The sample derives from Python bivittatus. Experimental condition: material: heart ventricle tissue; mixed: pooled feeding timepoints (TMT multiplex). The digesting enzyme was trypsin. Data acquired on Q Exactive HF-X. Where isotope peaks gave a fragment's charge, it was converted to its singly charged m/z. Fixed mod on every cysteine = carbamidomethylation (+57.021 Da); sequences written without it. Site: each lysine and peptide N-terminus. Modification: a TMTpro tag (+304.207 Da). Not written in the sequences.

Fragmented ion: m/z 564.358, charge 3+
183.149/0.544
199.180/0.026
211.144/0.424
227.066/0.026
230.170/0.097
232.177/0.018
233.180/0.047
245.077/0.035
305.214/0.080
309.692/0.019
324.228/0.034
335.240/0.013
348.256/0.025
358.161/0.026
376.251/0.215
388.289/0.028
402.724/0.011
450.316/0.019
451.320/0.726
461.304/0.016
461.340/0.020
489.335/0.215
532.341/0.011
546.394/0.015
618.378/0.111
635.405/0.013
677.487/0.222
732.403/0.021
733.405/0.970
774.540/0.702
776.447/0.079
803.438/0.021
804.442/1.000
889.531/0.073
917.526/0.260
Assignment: AIEDAIPLIK 0.99
Modified residues: only the fixed ones
Chemical formula: C66[13C]14H137N13[15N]4O21
Calculated monoisotopic mass: 1690.0526 Da
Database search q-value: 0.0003
Precursor neutral mass: 1690.052 Da
Residues the ladder does not order: none
Peak identities: int IP-CO at 183.149, int IP at 211.144, int ED-H2O at 227.066, int ED at 245.077, cleaved tag at 305.214, int IPL at 324.228, a1 at 348.256, int IED at 358.161, b1 at 376.251, y1 at 451.320, a2 at 461.340, b2 at 489.335, y2-H2O at 546.394, b3 at 618.378, y3 at 677.487, b4 at 733.405, y4 at 774.540, a5 at 776.447, b5 at 804.442, a6 at 889.531, b6 at 917.526